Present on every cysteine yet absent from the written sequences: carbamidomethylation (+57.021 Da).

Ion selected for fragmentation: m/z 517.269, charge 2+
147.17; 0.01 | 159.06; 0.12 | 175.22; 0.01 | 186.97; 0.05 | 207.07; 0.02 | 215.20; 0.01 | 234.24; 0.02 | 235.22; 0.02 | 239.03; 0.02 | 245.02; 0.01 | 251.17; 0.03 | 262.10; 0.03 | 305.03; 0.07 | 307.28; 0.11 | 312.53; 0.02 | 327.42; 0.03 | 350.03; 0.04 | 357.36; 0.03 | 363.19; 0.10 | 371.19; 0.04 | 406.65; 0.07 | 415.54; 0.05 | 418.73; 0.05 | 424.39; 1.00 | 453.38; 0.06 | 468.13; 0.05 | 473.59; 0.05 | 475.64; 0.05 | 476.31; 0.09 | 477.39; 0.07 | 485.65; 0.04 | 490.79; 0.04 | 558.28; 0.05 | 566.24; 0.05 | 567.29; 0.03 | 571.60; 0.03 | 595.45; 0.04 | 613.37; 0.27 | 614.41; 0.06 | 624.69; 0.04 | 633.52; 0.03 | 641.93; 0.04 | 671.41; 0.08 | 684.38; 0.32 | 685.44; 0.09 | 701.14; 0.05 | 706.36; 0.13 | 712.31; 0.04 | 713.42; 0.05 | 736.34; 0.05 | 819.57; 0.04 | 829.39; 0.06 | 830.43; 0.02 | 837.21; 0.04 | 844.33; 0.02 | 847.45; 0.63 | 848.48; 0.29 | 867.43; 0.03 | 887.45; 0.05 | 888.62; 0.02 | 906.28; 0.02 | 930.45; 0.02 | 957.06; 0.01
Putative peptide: SVYAHLTDK [99%]
Modified residues: none; Cleavages seen: 7 of 8; Protein's organism: Bacillus subtilis; Residues whose order the peaks leave open: S1-V2
Assigned peaks:
147.17; 0.01 "y1" | 159.06; 0.12 "a2" | 175.22; 0.01 "?" | 186.97; 0.05 "?" | 207.07; 0.02 "?" | 215.20; 0.01 "?" | 234.24; 0.02 "?" | 235.22; 0.02 "?" | 239.03; 0.02 "?" | 245.02; 0.01 "?" | 251.17; 0.03 "?" | 262.10; 0.03 "y2" | 305.03; 0.07 "?" | 307.28; 0.11 "y5(2+)" | 312.53; 0.02 "?" | 327.42; 0.03 "?" | 350.03; 0.04 "?" | 357.36; 0.03 "?" | 363.19; 0.10 "y3" | 371.19; 0.04 "?" | 406.65; 0.07 "?" | 415.54; 0.05 "?" | 418.73; 0.05 "?" | 424.39; 1.00 "y7(2+)" | 453.38; 0.06 "?" | 468.13; 0.05 "?" | 473.59; 0.05 "?" | 475.64; 0.05 "?" | 476.31; 0.09 "y4" | 477.39; 0.07 "?" | 485.65; 0.04 "?" | 490.79; 0.04 "?" | 558.28; 0.05 "b5" | 566.24; 0.05 "?" | 567.29; 0.03 "?" | 571.60; 0.03 "?" | 595.45; 0.04 "?" | 613.37; 0.27 "y5" | 614.41; 0.06 "y5+i" | 624.69; 0.04 "?" | 633.52; 0.03 "?" | 641.93; 0.04 "?" | 671.41; 0.08 "b6" | 684.38; 0.32 "y6" | 685.44; 0.09 "y6+i" | 701.14; 0.05 "?" | 706.36; 0.13 "?" | 712.31; 0.04 "?" | 713.42; 0.05 "?" | 736.34; 0.05 "?" | 819.57; 0.04 "?" | 829.39; 0.06 "y7-H2O" | 830.43; 0.02 "?" | 837.21; 0.04 "?" | 844.33; 0.02 "?" | 847.45; 0.63 "y7" | 848.48; 0.29 "y7+i" | 867.43; 0.03 "?" | 887.45; 0.05 "b8" | 888.62; 0.02 "b8+i" | 906.28; 0.02 "?" | 930.45; 0.02 "?" | 957.06; 0.01 "?"

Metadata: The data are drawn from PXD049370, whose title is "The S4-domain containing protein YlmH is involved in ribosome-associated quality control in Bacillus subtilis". This one is from Bacillus subtilis subsp. subtilis str. 168. Conditions of this sample: strain: 168; material: cells; medium: LB; extract: anti-FLAG affinity pull-down, in-gel tryptic digest. Enzyme used for proteolysis: trypsin. The measurements were made on Q Exactive Plus. Low-resolution MS/MS; allow 0.5 m/z on fragment masses.